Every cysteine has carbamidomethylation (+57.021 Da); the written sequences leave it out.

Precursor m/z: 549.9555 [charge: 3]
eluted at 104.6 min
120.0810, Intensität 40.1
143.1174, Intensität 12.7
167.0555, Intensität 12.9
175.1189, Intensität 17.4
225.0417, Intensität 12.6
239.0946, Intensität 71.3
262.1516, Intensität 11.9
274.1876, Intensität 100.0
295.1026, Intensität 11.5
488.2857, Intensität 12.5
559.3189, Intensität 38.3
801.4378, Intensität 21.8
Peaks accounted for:
ion	m/z
y1+	175.1189
y2+	274.1876
y4+	488.2857
y5+	559.3189
imm F	120.0810
Proposed peptides:
1. FTLDELQEIAVDVR (very likely, 90%)
Chemical formula: C73H118N18O25; Calculated monoisotopic mass: 1646.8516 Da; Precursor mass error: -4.2 ppm; Matched intensity: 57%; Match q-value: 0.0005; Order not shown by the fragments: F1-I9, V11-D12

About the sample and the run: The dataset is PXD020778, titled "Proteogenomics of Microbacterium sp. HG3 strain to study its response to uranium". The biological source of the sample is Microbacterium sp. The sample: strain: HG3. Peptides were produced with trypsin as the protease. The data come from Q Exactive HF.